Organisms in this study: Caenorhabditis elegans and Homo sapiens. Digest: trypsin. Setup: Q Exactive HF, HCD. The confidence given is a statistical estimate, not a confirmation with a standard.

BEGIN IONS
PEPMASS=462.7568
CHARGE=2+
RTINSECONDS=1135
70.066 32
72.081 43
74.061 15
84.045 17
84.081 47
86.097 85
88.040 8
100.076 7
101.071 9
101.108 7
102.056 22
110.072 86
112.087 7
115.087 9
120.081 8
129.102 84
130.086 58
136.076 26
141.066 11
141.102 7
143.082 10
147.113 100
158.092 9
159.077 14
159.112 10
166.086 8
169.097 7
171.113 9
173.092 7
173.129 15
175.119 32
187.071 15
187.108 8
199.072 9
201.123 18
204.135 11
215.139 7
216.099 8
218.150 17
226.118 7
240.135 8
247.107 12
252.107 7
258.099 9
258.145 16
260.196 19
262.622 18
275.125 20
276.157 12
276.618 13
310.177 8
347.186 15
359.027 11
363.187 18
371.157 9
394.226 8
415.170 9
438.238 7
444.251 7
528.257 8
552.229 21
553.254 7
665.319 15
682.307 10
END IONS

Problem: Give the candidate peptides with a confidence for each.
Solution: HHNYLLK (very high, 98%)

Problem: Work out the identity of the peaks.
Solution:
- y1+, 147.113
- y2+, 260.196
- y6++, 394.226
- b2+, 275.125
- b4+, 552.229
- b4++, 276.618
- b5+, 665.319
- y1-H2O+, 129.102
- y1-NH3+, 130.086
- b3-H2O+, 371.157
- internal-HNY, 415.170
- internal-HNYL, 528.257
- immonium K-NH3, 84.081
- immonium L/I, 86.097
- immonium K, 101.108
- immonium H, 110.072
- immonium Y, 136.076

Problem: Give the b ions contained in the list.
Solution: b2, b4 and b5.